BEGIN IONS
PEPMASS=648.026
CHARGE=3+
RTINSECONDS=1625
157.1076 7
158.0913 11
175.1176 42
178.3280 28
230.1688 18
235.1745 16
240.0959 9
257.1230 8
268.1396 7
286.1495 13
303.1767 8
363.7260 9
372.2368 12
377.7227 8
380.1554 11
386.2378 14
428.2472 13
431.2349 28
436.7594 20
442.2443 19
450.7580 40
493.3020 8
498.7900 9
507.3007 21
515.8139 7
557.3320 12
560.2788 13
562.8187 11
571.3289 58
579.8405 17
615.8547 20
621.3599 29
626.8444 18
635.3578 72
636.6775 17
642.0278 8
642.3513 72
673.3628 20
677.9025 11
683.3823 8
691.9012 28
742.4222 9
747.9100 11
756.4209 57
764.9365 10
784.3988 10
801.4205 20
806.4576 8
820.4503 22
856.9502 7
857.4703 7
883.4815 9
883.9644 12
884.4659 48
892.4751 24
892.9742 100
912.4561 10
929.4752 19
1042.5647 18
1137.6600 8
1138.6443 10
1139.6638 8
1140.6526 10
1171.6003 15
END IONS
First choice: RK(+229.16)QEELQQLEQQR
Confidence: firm, 99%
PTMs: a TMT 6/10/11-plex tag on K2; Calculated mass: 1941.0595 Da; Residues whose order the peaks leave open: R1-E4
Ions assigned: y1+ = 175.1176 | y2+ = 303.1767 | y3+ = 431.2349 | y4+ = 560.2788 | y5+ = 673.3628 | y6+ = 801.4205 | y7+ = 929.4752 | y8+ = 1042.5647 | y9+ = 1171.6003 | b4++ = 386.2378 | b5++ = 450.7580 | b6++ = 507.3007 | b7++ = 571.3289 | b8++ = 635.3578 | b9++ = 691.9012 | b10++ = 756.4209 | b11++ = 820.4503 | y1-H2O+ = 157.1076 | y1-NH3+ = 158.0913 | y2-NH3+ = 286.1495 | y6-NH3+ = 784.3988 | y7-NH3+ = 912.4561 | b4-NH3++ = 377.7227 | b5-NH3+ = 883.4815 | b5-NH3++ = 442.2443 | b6-NH3++ = 498.7900 | b7-NH3++ = 562.8187 | b8-NH3++ = 626.8444 | b9-NH3++ = 683.3823 | b10-NH3++ = 747.9100 | p-H2O+++ = 642.0278 | p-NH3+++ = 642.3513 | internal QQ = 257.1230 | intact tag = 230.1688

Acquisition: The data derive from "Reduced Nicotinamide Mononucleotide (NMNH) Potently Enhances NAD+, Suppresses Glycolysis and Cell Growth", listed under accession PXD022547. The material is from Homo sapiens. Experimental condition: material: cultured cells. Proteins were subjected to digestion with trypsin. Data were collected with HCD fragmentation on Orbitrap Fusion Lumos.